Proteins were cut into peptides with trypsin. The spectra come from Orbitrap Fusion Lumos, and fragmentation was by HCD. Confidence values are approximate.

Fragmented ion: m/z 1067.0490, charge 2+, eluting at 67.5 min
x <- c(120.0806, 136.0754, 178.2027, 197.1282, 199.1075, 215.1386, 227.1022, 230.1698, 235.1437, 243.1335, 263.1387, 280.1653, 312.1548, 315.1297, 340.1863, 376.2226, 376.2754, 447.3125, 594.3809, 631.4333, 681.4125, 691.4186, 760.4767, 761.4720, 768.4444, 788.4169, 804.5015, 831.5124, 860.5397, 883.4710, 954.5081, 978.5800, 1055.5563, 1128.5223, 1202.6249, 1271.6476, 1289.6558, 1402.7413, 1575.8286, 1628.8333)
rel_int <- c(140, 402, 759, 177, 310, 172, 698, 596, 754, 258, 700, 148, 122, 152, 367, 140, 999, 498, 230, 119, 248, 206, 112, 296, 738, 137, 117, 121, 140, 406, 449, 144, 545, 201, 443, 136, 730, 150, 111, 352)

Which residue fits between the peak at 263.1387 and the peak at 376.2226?
The match is leucine or isoleucine (L/I): gap 113.0839, residue mass 113.0841.

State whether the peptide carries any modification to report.
Yes, list a TMT 6/10/11-plex tag on K17.

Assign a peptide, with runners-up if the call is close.
YVLEPEISFTADSSFAK(tmt) - 99%

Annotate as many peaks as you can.
mz,ion
376.2754,y1
235.1437,a2
768.4444,y5
1289.6558,y10
263.1387,b2
227.1022,int. EP
230.1698,whole tag
1055.5563,y8
447.3125,y2
954.5081,y7
1202.6249,y9
883.4710,y6
136.0754,imm Y
340.1863,int. LEP
1628.8333,y13
199.1075,int. EP-CO
243.1335,int. LE
681.4125,y4
594.3809,y3
215.1386,int. LE-CO
1402.7413,y11
376.2226,b3
120.0806,imm F
1271.6476,y10-H2O

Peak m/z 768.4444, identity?
mz=768.4444; ion=y5; description=the last 5 residues (SSFAK), charge 1+

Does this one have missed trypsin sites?
The peptide contains none.